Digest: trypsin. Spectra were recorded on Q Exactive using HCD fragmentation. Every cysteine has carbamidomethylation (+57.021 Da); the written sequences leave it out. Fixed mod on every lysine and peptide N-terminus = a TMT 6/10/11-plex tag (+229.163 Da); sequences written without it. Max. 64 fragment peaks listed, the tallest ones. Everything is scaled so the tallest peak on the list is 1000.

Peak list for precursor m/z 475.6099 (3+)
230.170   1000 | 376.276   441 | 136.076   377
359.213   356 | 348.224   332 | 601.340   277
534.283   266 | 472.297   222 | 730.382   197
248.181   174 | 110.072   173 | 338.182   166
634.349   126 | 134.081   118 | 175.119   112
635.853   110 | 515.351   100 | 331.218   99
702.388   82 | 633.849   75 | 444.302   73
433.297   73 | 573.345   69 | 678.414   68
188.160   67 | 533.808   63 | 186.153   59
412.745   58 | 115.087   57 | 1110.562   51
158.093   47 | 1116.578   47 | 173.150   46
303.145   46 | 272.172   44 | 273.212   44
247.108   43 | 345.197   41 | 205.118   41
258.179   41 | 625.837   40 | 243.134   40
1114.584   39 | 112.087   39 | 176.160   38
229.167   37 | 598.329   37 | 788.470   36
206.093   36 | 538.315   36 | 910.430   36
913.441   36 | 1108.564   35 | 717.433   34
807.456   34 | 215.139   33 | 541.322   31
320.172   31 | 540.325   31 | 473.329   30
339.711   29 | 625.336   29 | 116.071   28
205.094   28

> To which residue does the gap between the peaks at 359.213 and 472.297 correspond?
A residue mass of 113.084, that of leucine or isoleucine (L/I), matches the observed gap of 113.084.

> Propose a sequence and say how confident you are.
EIEEYRK (95%)

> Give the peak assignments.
{"376.276": "y1", "348.224": "y3^2", "412.745": "y4^2", "533.808": "y6^2", "359.213": "b1", "472.297": "b2", "601.340": "b3", "730.382": "b4", "515.351": "y2-NH3", "258.179": "y2-NH3^2", "678.414": "y3-NH3", "339.711": "y3-NH3^2", "807.456": "y4-NH3", "331.218": "a1", "444.302": "a2", "573.345": "a3", "702.388": "a4", "215.139": "int. IE-CO", "243.134": "int. IE", "320.172": "int. YR", "112.087": "imm(R-NH3)", "136.076": "imm(Y)", "230.170": "whole tag"}

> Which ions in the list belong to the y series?
y1, y3, y4 and y6.

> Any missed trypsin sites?
The enzyme failed to cut after R6, giving a count of 1.

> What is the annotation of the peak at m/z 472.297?
What appears at m/z 472.297 is b2, namely the first 2 residues (EI), charge 1+.

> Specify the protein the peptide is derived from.
Uncharacterized protein (PF3D7_0417900, Q8I1Q8), residues 462 to 468 (other genes whose proteins hold it: 1).